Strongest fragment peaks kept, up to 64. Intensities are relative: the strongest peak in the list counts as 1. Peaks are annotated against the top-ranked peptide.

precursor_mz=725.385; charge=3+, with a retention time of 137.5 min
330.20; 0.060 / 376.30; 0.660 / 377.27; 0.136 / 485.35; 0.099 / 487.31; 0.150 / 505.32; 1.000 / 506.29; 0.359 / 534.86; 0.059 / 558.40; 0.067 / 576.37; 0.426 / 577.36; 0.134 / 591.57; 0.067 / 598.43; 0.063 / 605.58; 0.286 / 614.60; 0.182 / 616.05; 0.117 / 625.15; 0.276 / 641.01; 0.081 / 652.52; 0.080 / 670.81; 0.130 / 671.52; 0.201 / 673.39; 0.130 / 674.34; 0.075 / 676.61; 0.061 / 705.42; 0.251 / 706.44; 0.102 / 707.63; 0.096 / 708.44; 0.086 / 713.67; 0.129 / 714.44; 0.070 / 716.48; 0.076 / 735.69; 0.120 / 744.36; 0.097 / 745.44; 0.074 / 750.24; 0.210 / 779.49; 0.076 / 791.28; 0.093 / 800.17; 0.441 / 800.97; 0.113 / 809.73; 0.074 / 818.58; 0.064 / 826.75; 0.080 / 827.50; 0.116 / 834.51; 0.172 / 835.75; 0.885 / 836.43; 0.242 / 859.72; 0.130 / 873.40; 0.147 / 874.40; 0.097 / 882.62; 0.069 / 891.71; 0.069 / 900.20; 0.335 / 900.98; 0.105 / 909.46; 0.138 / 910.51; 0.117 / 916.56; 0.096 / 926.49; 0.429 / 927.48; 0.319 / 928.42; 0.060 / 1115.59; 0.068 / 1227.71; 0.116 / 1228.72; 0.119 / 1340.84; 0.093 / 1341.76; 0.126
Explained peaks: y(1) at 376.30; y(2) at 505.32; y(3) at 576.37; y(4) at 705.42; y(5) at 834.51; y(9)²⁺ at 625.15; b(4) at 485.35; b(5) at 598.43; b(7) at 827.50; b(8) at 926.49; b(11) at 1227.71; b(11)²⁺ at 614.60; b(12) at 1340.84; b(12)²⁺ at 670.81; b(13)²⁺ at 735.69; b(14)²⁺ at 800.17; b(15)²⁺ at 835.75; b(16)²⁺ at 900.20; y(2)-H2O at 487.31; y(3)-H2O at 558.40; y(9)-H2O²⁺ at 616.05; y(13)-H2O²⁺ at 836.43; y(1)+i at 377.27; y(2)+i at 506.29; y(3)+i at 577.36; y(4)+i at 706.44; b(8)+i at 927.48
Sequences that fit:
1) LQNELDNVSTLLEEAEK(tmt), high
PTMs: a TMT 6/10/11-plex tag on K17
Formula: C90[13C]4H157N22[15N]O35
From protein: Myosin-10 (MYH10, P35580)
Position in protein: 1285-1301
Order taken from the database: L1-E4, D6-N7, S9-L11

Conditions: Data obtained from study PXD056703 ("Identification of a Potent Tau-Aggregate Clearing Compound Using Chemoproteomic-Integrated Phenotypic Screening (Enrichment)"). The sample was taken from Homo sapiens. Sample details: strain: SH-SY5Y; material: cell lysate; extract: streptavidin enrichment of probe-labelled proteins. Peptides were generated by digestion with trypsin. Instrument used: Orbitrap Fusion Lumos. Fragmentation used: CID. Fragment masses are of low resolution, good to about 0.5 m/z.